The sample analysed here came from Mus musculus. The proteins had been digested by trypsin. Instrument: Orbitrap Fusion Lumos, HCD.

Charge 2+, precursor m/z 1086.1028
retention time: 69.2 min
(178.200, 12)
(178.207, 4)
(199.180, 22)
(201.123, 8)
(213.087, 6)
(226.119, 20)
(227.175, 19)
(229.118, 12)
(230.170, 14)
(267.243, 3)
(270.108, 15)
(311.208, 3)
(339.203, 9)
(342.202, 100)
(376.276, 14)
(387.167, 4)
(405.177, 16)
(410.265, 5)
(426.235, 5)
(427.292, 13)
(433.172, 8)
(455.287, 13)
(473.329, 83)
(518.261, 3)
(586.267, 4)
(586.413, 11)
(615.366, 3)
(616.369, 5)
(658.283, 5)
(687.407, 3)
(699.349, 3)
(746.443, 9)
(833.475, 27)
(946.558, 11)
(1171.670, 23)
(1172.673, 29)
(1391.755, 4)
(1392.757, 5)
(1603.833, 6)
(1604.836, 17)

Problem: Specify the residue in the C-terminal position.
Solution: Lysine, symbol K.

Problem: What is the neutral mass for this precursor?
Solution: 2170.191 Da. Working: subtract the proton mass 1.00728 from the m/z, then multiply by 2.

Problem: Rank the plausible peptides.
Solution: IIDLIPDGYPQISC[+57.0215]LPK[+229.1629]
Confidence in the match: 0.99

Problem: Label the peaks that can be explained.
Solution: 199.180 [a2], 201.123 [internal IS], 213.087 [internal PD], 226.119 [internal PQ], 227.175 [b2], 229.118 [internal ID], 230.170 [cleaved tag], 270.108 [internal PDG], 339.203 [internal PQI], 342.202 [b3], 376.276 [y1], 426.235 [internal PQIS], 427.292 [a4], 433.172 [internal PDGY], 455.287 [b4], 473.329 [y2], 586.267 [internal PQISC[+57.0215]], 586.413 [y3], 658.283 [internal PDGYPQ], 699.349 [internal PQISC[+57.0215]L], 746.443 [y4], 833.475 [y5], 946.558 [y6], 1171.670 [y8], 1172.673 [y8 13C], 1391.755 [y10], 1392.757 [y10 13C], 1603.833 [y12]